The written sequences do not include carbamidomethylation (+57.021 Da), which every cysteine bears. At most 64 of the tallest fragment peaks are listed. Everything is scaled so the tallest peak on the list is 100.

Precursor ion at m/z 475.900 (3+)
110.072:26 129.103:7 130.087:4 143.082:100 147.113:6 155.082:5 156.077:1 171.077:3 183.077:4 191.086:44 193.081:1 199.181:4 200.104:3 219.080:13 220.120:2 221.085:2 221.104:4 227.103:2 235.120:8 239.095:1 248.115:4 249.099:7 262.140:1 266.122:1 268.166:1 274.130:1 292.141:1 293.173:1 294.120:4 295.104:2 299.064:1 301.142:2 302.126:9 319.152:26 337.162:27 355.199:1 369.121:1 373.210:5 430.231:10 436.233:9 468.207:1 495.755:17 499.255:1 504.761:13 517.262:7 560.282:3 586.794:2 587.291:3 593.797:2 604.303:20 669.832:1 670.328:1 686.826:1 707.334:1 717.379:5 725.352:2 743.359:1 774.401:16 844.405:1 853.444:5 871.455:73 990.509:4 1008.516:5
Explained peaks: y1 = 147.113; y3 = 373.210; y4 = 430.231; y5 = 517.262; y6 = 604.303; y7 = 717.379; y8 = 774.401; y9 = 871.455; y9^2 = 436.233; y10 = 1008.516; y10^2 = 504.761; y13^2 = 669.832; b2 = 219.080; y1-H2O = 129.103; y1-NH3 = 130.087; y3-H2O = 355.199; y5-H2O = 499.255; y9-H2O = 853.444; y10-H2O = 990.509; y10-H2O^2 = 495.755; y11-NH3^2 = 560.282; a2 = 191.086; internal PG = 155.082; internal AQ = 200.104; internal PE = 227.103; internal HP = 235.120; internal PGL = 268.166; internal HPG = 292.141; internal AQH = 337.162; internal MAQH = 468.207; imm. H = 110.072; y13^2+i = 670.328
Assignment: SMAQHPGLSSGPEK
Chance of being right: 99%
PTMs: none
Explained intensity: 64%
Cleavages seen: 11 of 13
From protein: rRNA methyltransferase 1, mitochondrial (MRM1, Q6IN84)
Location: 334-347
Protein's organism: Homo sapiens
Neutral mass: 1424.678 Da
Stretches of unproven order: A3-Q4, P12-E13

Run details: The sample was sourced from Homo sapiens. Acquired with HCD fragmentation.